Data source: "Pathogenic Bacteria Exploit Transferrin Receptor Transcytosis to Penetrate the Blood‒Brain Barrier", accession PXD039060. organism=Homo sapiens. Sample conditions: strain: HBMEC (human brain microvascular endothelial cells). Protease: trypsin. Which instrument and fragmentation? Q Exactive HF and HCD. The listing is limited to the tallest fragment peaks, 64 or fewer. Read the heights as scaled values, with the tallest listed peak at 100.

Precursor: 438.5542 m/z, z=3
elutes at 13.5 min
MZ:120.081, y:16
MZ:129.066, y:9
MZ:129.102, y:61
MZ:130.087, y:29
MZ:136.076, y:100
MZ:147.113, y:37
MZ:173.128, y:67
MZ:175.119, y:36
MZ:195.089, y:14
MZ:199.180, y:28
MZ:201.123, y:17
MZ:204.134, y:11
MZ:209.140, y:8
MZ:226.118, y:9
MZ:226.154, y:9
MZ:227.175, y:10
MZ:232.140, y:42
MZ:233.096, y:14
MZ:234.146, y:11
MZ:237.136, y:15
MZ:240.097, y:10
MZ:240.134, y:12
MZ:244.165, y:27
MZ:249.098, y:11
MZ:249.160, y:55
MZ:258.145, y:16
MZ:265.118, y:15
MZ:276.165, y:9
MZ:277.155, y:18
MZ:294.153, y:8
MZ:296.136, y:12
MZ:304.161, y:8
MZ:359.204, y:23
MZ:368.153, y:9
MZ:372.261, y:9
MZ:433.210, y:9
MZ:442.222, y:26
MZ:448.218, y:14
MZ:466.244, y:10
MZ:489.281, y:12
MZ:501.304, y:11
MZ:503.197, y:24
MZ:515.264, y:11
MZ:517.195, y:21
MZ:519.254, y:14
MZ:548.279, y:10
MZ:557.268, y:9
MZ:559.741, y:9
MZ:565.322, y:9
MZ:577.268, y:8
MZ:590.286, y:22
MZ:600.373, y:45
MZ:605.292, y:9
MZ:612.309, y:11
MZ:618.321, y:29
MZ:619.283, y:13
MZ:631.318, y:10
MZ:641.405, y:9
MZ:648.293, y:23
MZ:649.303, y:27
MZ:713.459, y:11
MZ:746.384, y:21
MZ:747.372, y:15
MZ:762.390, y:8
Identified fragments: y1 +R at 175.12, y2 +G at 232.14, y4 +TD at 448.22, y5 +A at 519.25, y6 +A at 590.29, y8 +GV at 746.38, y9++ +H at 442.22, y11++ +TE at 557.27, b2 +SL at 201.12, y12-NH3++ at 605.29, a2 at 173.13
Sequence: SLTEHGVAATDGR 99%
Calculated monoisotopic mass: 1312.6371 Da
Intensity explained: 22%
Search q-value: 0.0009